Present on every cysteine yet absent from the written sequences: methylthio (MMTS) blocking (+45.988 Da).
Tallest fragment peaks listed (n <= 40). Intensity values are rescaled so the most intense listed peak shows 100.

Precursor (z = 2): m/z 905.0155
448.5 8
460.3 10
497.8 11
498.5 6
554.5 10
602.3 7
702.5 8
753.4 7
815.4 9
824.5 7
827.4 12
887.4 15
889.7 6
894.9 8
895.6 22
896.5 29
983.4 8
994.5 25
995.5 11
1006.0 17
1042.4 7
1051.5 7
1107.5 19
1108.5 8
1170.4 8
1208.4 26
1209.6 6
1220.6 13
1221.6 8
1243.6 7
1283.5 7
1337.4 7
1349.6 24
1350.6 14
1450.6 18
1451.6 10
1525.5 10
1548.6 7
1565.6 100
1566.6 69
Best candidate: RGINQLAAAVLLESEPK
ID confidence: firm
Molecular formula: C79H137N23O25
Error: +0.5 ppm
Share of listed intensity explained: 61%
Precursor neutral mass: 1808.016 Da
Residues the ladder does not order: G2-A7, A9-V10, S14-E15, P16-K17
Matched peaks: y4 (460.3), b10(2+) (497.8), b11(2+) (554.5), y6 (702.5), b7 (753.4), y7 (815.4), b8 (824.5), y16(2+) (827.4), b10 (994.5), b10 iso1 (995.5), b11 (1107.5), b11 iso1 (1108.5), b12 (1220.6), b12 iso1 (1221.6), b13 (1349.6), b13 iso1 (1350.6), b15-NH3 (1548.6), b15 (1565.6), b15 iso1 (1566.6)

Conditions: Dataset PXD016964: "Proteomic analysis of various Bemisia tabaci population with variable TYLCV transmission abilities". Source species: Bemisia tabaci. The sample: material: whole adult insects; medium: cotton seedlings. Cleaved with trypsin. MS/MS acquired on LTQ Orbitrap Velos. The fragment scans are low resolution (about ±0.5 m/z).